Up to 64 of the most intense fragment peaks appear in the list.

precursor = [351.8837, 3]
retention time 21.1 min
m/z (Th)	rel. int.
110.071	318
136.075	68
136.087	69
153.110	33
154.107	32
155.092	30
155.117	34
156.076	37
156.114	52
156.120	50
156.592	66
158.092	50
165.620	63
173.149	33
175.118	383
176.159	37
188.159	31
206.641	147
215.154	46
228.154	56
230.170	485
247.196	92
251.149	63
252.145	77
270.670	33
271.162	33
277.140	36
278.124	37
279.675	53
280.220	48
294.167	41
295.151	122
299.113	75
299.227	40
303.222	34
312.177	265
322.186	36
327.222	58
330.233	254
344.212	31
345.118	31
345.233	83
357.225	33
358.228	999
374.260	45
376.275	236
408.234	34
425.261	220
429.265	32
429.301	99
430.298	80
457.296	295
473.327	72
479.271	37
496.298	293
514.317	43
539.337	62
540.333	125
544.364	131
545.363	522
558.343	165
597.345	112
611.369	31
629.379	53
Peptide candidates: {"(tmt)-QVTALHR": "very strong, 98%"}
Precursor error: -0.1 ppm | Explained intensity: 62% | Backbone bonds with an ion: 6 of 6 | Protein: CN hydrolase domain-containing protein (UPB1, A0ABI8A9B9) | Residues: 92-98 | Taxon: Felis catus | Observed mass: 1052.629 Da
Peaks accounted for:
m/z 110.071: immonium H
m/z 156.592: y2++
m/z 158.092: y1-NH3
m/z 175.118: y1
m/z 230.170: cleaved tag
m/z 251.149: internal LH
m/z 294.167: y2-H2O
m/z 295.151: y2-NH3
m/z 312.177: y2
m/z 322.186: internal ALH
m/z 330.233: a1
m/z 358.228: b1
m/z 408.234: y3-NH3
m/z 425.261: y3
m/z 429.301: a2
m/z 457.296: b2
m/z 479.271: y4-NH3
m/z 496.298: y4
m/z 540.333: b3-H2O
m/z 558.343: b3
m/z 597.345: y5
m/z 611.369: b4-H2O
m/z 629.379: b4

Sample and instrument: The origin of the sample is Felis catus. The sample: material: kidney cortex. enzyme=trypsin. Recorded on Orbitrap Fusion Lumos.